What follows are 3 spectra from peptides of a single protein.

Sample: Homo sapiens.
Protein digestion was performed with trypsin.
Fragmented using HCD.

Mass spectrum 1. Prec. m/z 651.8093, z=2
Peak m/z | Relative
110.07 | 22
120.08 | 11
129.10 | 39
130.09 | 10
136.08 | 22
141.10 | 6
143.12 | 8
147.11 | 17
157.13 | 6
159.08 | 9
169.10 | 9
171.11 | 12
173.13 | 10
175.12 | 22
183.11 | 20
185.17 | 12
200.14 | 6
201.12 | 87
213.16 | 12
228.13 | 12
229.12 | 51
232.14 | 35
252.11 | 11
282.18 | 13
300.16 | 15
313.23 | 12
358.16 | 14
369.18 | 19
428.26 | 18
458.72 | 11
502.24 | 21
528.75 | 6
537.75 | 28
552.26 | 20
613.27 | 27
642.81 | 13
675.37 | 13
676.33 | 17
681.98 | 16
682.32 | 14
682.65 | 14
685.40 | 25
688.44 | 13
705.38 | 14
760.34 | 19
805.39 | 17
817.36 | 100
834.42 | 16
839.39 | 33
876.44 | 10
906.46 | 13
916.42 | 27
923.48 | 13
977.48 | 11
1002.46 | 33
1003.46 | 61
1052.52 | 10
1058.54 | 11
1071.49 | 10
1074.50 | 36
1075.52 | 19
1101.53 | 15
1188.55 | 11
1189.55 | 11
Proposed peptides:
1) N[+0.9840]IASVGFHEDGR | 0.99
Marked peaks: immonium H 110.07, immonium F 120.08, internal-AS 159.08, y1 175.12, a2 201.12, b2 229.12, y2 232.14, b3 300.16, b4-H2O 369.18, y8++ 458.72, y9++ 502.24, y10-H2O++ 528.75, y10++ 537.75, y5 613.27, p-H2O++ 642.81, y6 760.34, y7 817.36, y8 916.42, y9 1003.46, b10 1071.49, y10 1074.50

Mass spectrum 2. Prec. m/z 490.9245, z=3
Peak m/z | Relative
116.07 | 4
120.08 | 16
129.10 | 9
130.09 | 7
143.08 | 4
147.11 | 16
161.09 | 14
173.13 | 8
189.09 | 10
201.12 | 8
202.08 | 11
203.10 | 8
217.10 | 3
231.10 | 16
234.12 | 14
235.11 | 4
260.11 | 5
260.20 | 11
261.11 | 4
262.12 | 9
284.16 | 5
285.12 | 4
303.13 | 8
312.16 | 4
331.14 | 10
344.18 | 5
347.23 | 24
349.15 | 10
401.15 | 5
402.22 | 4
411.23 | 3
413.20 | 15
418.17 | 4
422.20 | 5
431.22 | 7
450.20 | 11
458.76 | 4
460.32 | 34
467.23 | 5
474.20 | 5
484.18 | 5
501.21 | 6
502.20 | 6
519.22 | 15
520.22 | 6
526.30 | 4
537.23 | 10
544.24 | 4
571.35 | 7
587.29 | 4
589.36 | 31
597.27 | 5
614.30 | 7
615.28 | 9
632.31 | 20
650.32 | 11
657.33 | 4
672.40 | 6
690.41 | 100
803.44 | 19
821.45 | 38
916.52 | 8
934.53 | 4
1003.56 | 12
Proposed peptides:
1) TSNFSLMTELSIK | 0.99
Marked peaks: immonium F 120.08, y1-H2O 129.10, y1-NH3 130.09, y1 147.11, a2 161.09, internal-SL-CO 173.13, b2 189.09, internal-SL 201.12, internal-SN 202.08, internal-TE-CO 203.10, internal-FS-H2O 217.10, internal-TE 231.10, internal-NF-CO 234.12, internal-FS 235.11, y2 260.20, internal-NF 262.12, b3-H2O 285.12, b3 303.13, internal-SNF-H2O 331.14, internal-TEL 344.18, y3 347.23, internal-SNF 349.15, y7-H2O++ 402.22, y7++ 411.23, a4 422.20, internal-TELS 431.22, b4 450.20, y8-H2O++ 458.76, y4 460.32, b5-H2O 519.22, b5 537.23, y5-H2O 571.35, y5 589.36, b6-H2O 632.31, b6 650.32, y6-H2O 672.40, y6 690.41, y7-H2O 803.44, y7 821.45, y8-H2O 916.52, y8 934.53, y9-H2O 1003.56

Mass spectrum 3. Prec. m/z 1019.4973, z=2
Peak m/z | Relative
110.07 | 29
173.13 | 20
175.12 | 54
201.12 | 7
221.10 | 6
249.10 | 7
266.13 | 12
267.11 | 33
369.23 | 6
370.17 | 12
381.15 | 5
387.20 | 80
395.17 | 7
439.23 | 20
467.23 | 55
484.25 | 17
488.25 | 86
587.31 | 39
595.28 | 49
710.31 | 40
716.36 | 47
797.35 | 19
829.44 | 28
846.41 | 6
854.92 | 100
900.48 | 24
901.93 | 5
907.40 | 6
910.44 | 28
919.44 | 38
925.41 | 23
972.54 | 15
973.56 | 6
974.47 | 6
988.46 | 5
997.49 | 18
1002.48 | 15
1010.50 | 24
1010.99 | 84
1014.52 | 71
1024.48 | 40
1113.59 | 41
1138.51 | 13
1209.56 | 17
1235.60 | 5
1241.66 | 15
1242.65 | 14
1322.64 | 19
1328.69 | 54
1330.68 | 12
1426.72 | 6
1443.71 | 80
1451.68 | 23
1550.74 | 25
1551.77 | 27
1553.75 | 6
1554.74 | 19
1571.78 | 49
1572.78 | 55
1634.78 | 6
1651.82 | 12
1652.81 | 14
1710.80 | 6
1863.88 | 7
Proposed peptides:
1) TVQ[+0.9840]HQDSQVNALEVTPDR | 0.99
Marked peaks: immonium H 110.07, a2 173.13, y1 175.12, b2 201.12, internal-HQ 266.13, internal-Q[+0.9840]H 267.11, y3-NH3 370.17, internal-HQD 381.15, y3 387.20, internal-Q[+0.9840]HQ 395.17, a4 439.23, b4 467.23, y4 488.25, y5 587.31, b5 595.28, b6 710.31, y6 716.36, b7 797.35, y7 829.44, y15-NH3++ 846.41, y15++ 854.92, y8 900.48, b8-H2O 907.40, y16-H2O++ 910.44, y16++ 919.44, b8 925.41, p-H2O++ 1010.50, p-NH3++ 1010.99, y9 1014.52, b9 1024.48, y10 1113.59, b10 1138.51, b11 1209.56, y11 1241.66, b12 1322.64, y12 1328.69, y13 1443.71, b13 1451.68, b14 1550.74, y14-H2O 1553.75, y14-NH3 1554.74, y14 1571.78, y14 iso1 1572.78, b15-NH3 1634.78, b15 1651.82, b15 iso1 1652.81, b17 1863.88

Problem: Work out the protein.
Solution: Target of rapamycin complex subunit LST8 (MLST8, Q9BVC4).

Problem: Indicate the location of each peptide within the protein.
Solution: TVQHQDSQVNALEVTPDR (37-54), NIASVGFHEDGR (87-98), TSNFSLMTELSIK (249-261).

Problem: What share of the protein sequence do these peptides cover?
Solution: Sequence coverage is 13% (43 of 326 residues).